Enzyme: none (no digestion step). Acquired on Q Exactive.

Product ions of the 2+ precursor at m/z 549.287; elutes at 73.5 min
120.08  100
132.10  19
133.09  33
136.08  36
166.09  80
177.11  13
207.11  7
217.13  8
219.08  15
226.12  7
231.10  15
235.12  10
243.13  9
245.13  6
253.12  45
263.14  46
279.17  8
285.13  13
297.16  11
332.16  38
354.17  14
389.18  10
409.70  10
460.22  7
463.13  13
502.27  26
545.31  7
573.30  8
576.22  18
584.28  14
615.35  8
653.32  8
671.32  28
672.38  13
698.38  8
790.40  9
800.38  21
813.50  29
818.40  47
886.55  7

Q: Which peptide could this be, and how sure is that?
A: M[Oxidation]AILGITESF 0.99

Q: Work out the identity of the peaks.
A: 166.09 [y1+]; 219.08 [b2+]; 253.12 [y2+]; 332.16 [b3+]; 502.27 [b5+]; 615.35 [b6+]; 653.32 [y6+]; 698.38 [b7-H2O+]

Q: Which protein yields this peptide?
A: T-complex protein 1 subunit beta (CCT2, P78371), residues 488 to 497.

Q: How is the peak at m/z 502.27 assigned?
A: You are looking at b5+ at m/z 502.27, which corresponds to the first 5 residues (MAILG), charge 1+.

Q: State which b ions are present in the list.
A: b2, b3, b5 and b6.